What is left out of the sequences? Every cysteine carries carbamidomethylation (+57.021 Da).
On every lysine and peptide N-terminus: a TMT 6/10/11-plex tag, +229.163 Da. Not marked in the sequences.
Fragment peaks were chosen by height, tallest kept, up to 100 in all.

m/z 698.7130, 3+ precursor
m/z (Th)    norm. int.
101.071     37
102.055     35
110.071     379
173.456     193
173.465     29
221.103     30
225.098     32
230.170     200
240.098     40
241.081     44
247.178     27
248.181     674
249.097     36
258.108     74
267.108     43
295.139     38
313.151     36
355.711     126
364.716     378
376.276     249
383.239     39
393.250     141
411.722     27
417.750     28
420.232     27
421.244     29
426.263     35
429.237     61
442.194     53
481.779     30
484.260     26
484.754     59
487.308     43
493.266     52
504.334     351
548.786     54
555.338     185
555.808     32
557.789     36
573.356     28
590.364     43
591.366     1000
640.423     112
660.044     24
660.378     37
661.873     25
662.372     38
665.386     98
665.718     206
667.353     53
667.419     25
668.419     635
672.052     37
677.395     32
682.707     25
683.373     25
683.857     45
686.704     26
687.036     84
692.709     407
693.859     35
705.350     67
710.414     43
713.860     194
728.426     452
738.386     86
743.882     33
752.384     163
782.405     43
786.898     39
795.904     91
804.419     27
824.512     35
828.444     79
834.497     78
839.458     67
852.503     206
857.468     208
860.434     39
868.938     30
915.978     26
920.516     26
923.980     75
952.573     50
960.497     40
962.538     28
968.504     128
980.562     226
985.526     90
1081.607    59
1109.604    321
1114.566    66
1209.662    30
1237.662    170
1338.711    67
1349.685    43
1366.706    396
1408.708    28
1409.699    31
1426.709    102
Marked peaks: y1 376.276, y2 504.334, y3 591.366, y4 728.426, y4^2 364.716, y5 857.468, y5^2 429.237, y6 985.526, y6^2 493.266, y7 1114.566, y7^2 557.789, y10 1426.709, y10^2 713.860, b3 555.338, b4 668.419, b6 852.503, b7 980.562, b8 1109.604, b9 1237.662, b10 1366.706, b11^2 752.384, b12^2 795.904, y2-NH3 487.308, y3-H2O 573.356, y4-H2O 710.414, y4-H2O^2 355.711, y5-H2O 839.458, y5-H2O^2 420.232, y6-NH3 968.504, y6-H2O^2 484.260, y6-NH3^2 484.754, y7-H2O^2 548.786, y10-H2O 1408.708, y10-NH3^2 705.350, b6-H2O 834.497, b10-NH3 1349.685, b12-H2O^2 786.898, a4 640.423, a6 824.512, a8 1081.607, a9 1209.662, a10 1338.711, precursor-H2O^3 692.709, internal-HS 225.098, internal-QE-H2O 240.098, internal-EH-H2O 249.097, internal-QE 258.108, internal-EH 267.108, internal-PSQ-H2O 295.139, internal-PSQ 313.151, internal-PSQE 442.194, imm(Q) 101.071, imm(E) 102.055, imm(H) 110.071, tag ion 230.170
Matches:
1. Q(-nh3)ITIPSQEQEHSQK (prob. 0.70)

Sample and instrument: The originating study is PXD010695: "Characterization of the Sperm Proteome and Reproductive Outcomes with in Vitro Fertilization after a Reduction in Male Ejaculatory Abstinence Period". Derived from Homo sapiens. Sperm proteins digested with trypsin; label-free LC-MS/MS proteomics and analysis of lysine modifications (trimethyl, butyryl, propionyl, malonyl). Sample details: material: sperm from semen; clinical group: normal. Proteins were cut into peptides with trypsin. Mass spectrometer: Orbitrap Fusion. Fragmentation method: HCD.